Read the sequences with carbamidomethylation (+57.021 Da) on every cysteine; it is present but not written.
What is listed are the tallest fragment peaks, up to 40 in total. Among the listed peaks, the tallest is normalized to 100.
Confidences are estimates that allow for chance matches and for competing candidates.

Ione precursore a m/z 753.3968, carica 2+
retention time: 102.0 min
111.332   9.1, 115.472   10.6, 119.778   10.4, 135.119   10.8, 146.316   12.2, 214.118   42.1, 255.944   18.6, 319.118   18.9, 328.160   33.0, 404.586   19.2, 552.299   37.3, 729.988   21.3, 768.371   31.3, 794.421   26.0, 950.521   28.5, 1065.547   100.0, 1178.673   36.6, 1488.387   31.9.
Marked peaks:
552.299	y4+
794.421	y6+
950.521	y8+
1065.547	y9+
214.118	b2+
328.160	b3+
Best match: VNNIDGVLEYIEK
Confidence: firm, 99%
PTMs: none | Theoretical neutral mass: 1504.7773 Da | Mass error: +1.1 ppm | Explained intensity: 54% | Bonds covered: 6 of 12

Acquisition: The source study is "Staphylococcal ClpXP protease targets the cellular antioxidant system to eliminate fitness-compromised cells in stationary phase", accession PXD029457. The sample comes from Staphylococcus aureus. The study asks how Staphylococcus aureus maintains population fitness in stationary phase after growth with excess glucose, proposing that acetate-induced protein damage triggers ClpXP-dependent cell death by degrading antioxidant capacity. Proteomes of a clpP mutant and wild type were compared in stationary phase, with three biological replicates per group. Digestion protease: trypsin. Spectra from Orbitrap Fusion Lumos.